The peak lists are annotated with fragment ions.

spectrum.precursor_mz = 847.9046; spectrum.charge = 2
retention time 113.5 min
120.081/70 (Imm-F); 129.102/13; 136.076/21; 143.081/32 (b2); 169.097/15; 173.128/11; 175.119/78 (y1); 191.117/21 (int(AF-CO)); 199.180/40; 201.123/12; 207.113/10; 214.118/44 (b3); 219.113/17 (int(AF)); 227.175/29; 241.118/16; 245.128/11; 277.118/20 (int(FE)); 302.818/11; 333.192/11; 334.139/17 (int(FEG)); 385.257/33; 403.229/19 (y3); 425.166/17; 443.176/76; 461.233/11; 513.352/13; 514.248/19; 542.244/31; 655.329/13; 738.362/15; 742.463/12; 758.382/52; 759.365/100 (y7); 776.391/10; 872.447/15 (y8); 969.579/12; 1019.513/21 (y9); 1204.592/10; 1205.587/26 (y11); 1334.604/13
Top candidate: AAAFEGEFIPGSN(deam)IDR
ID confidence: 0.95
Modified residues: deamidation on N13
Chemical formula: C75H111N19O26
Theoretical neutral mass: 1693.7948 Da
Matched intensity: 47%
Bonds covered: 8 of 15
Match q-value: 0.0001
Protein's organism: Proteus mirabilis
Residues whose order the peaks leave open: F4-E5, G6-E7, P10-N13, I14-D15

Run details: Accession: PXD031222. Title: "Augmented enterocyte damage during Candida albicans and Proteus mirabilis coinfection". The study covers Candida albicans and Proteus mirabilis HI4320. The sample: strain: HI4320; medium: KBM cell culture medium; treatment: none (unconditioned medium); time: 5 h. Proteolysis was carried out with trypsin. MS instrument: Q Exactive HF.